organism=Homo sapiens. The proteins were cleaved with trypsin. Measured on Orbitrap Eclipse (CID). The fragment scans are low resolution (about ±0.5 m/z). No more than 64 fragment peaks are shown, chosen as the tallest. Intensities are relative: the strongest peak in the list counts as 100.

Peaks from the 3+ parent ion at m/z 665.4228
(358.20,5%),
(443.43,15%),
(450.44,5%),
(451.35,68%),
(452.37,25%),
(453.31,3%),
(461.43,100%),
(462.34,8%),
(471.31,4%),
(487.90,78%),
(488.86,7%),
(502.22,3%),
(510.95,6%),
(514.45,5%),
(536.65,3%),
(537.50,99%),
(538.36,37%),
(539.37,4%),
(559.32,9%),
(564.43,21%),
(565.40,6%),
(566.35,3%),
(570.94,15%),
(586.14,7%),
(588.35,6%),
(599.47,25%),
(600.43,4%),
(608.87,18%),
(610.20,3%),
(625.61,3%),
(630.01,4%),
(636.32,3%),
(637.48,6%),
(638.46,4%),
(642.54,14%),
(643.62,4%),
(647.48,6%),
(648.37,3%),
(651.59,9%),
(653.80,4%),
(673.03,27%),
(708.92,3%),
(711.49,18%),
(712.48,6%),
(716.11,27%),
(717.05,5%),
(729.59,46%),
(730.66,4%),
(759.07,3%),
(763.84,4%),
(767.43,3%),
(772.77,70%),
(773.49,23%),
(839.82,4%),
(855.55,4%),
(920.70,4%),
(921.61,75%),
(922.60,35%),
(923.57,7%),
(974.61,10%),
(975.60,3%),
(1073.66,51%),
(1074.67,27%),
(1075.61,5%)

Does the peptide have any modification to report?
Reportable modification: yes; a TMTpro tag on the N-terminus and a TMTpro tag on K13.

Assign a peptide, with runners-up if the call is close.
{"[TMTpro]-VVIETGAVPIFIK[TMTpro]": "secure, 99%"}

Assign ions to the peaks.
443.43 b6-H2O²⁺; 451.35 y1; 461.43 y5²⁺; 487.90 b7²⁺; 510.95 y6²⁺; 537.50 b8²⁺; 564.43 y2; 565.40 y2+i; 599.47 b3-NH3; 600.43 b3-NH3+i; 625.61 y9²⁺; 642.54 b10²⁺; 711.49 y3; 712.48 y3+i; 716.11 b11²⁺; 772.77 b12²⁺; 921.61 y5; 922.60 y5+i; 974.61 b7; 975.60 b7+i; 1073.66 b8; 1074.67 b8+i

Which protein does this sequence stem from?
Importin subunit alpha-6 (KPNA5, O15131), residues 165 to 177.

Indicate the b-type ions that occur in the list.
b7, b8, b10, b11 and b12.

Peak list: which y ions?
y1, y2, y3, y5, y6 and y9.

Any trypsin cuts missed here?
No, none.